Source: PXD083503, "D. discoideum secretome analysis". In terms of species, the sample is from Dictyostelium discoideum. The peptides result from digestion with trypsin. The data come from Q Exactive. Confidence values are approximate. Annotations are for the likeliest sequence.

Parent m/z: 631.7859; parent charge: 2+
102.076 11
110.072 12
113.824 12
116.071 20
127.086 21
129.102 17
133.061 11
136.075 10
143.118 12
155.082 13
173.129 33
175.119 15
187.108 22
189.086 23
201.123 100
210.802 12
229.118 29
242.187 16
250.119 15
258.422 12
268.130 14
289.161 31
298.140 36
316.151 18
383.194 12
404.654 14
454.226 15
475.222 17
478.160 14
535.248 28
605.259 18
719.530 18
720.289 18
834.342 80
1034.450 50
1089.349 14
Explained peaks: y1 = 175.119; y2 = 289.161; y5 = 605.259; y6 = 720.289; y7 = 834.342; y9 = 1034.450; b2 = 229.118; b3 = 316.151; b3-H2O = 298.140; a2 = 201.123
Match: DISINDNSDNR
Probability: 99%
Close rivals: nothing close
Formula: C48H79N17O23; Precursor mass error: +3.0 ppm; Precursor neutral mass: 1261.557 Da